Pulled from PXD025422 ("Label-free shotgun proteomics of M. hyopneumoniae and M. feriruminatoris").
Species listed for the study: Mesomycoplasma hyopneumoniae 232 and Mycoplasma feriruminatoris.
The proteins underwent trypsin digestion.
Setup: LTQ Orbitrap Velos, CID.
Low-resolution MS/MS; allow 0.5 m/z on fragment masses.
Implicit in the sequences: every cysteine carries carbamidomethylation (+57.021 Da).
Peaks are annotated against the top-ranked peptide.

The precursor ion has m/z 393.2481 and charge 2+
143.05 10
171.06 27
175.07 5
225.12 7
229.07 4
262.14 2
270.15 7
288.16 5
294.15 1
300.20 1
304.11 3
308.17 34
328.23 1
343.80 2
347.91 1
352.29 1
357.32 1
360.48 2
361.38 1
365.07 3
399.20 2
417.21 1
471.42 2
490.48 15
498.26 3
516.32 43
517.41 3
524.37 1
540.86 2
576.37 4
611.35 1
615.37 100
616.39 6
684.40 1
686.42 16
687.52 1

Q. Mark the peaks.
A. {"y1+": 175.07, "y2+": 288.16, "y4+": 516.32, "y5+": 615.37, "y5++": 308.17, "y6+": 686.42, "b2+": 171.06, "b4+": 399.20, "b6+": 611.35, "a2+": 143.05, "y4+ M+1": 517.41, "y5+ M+1": 616.39, "y6+ M+1": 687.52}

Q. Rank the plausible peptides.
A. VAVEVLR (0.99)

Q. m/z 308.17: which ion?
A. The peak at m/z 308.17 comes from y5++, that is, the last 5 residues (VEVLR), charge 2+.

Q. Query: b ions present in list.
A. b2, b4 and b6.

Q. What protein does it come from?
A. 46 kDa surface antigen (p46, P0C0J7, Mesomycoplasma hyopneumoniae), residues 349 to 355.

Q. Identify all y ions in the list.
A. y1, y2, y4, y5 and y6.